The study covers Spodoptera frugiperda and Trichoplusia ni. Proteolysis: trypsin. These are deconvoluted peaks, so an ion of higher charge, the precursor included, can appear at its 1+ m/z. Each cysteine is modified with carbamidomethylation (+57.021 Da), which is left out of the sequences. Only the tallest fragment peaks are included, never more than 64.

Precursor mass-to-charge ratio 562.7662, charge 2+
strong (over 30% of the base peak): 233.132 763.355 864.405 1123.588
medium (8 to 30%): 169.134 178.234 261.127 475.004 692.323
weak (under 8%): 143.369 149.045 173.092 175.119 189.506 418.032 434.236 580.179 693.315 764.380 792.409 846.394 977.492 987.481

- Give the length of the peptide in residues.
  The peptide has 10 residues.

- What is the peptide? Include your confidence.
  M(+15.99)LTAEESATR
Reliability: 0.99
Other contenders: none found

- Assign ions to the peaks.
  173.092 (int. TA) | 175.119 (y1+) | 233.132 (a2+) | 261.127 (b2+) | 434.236 (y4+) | 692.323 (y6+) | 763.355 (y7+) | 846.394 (y8-H2O+) | 864.405 (y8+) | 977.492 (y9+)

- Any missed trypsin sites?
  None present.

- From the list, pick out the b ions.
  b2.

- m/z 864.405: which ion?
  m/z 864.405: y8+, the last 8 residues (TAEESATR), charge 1+.